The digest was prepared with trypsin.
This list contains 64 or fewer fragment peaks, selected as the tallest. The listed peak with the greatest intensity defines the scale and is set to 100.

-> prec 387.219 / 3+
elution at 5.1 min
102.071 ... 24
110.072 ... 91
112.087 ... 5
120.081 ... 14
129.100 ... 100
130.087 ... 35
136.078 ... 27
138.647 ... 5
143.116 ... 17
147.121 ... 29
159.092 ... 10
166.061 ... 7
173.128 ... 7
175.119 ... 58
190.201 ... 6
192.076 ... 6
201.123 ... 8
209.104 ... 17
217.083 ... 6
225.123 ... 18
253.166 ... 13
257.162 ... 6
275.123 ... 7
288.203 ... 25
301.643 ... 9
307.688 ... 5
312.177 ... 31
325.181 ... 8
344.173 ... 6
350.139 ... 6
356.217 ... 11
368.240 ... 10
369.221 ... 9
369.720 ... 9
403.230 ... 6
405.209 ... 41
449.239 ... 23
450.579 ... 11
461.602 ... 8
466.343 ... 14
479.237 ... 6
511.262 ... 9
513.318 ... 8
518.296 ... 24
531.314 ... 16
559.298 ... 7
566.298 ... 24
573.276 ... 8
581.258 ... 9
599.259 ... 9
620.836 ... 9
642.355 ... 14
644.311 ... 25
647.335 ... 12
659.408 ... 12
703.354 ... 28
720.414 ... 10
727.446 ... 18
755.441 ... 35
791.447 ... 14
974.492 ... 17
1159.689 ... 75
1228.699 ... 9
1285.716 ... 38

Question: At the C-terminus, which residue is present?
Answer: Residue: arginine (R).

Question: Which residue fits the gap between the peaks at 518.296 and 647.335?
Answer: Gap 129.039: glutamate (E), residue mass 129.043.

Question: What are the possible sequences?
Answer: RKVEELTER (prob. 95%)

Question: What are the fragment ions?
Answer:
- y1, 175.12
- y3, 405.21
- b6, 755.44
- y4, 518.30
- a6, 727.45
- b5, 642.36
- y5, 647.34
- b6-H2O^2, 369.22
- b4, 513.32
- b4^2, 257.16
- Imm-R-NH3, 112.09